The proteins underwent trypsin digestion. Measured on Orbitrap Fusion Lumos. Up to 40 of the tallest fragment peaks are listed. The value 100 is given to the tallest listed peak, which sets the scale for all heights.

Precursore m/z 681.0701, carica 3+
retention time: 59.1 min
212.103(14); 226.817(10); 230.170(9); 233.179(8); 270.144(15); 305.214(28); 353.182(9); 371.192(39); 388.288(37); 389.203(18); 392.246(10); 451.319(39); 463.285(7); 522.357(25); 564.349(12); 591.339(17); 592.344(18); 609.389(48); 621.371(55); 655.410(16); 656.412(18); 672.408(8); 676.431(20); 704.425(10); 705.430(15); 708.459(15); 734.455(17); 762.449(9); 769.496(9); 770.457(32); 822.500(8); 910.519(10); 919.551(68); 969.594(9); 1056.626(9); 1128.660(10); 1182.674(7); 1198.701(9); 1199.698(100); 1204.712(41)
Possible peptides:
- SSLTIGMK[TMTpro]PNVSAK[TMTpro] (confidence 0.99)
Calculated mass: 2040.1898 Da
Mass error: -0.7 ppm
Share of listed intensity explained: 50%
Protein: Large ribosomal subunit protein uL6 (rplF, Q6MJ27)
Residues: 32-45
Taxon: Bdellovibrio bacteriovorus
Neutral mass: 2040.188 Da
Residues the ladder does not order: S1-T4, G6-M7
What each peak is:
* 270.144 = b3-H2O
* 305.214 = whole tag
* 371.192 = b4-H2O
* 389.203 = b4
* 451.319 = y1
* 522.357 = y2
* 609.389 = y3
* 621.371 = GMK[TMTpro] internal
* 676.431 = y7^2+
* 708.459 = y4
* 734.455 = IGMK[TMTpro] internal
* 770.457 = y9^2+
* 822.500 = y5
* 919.551 = y6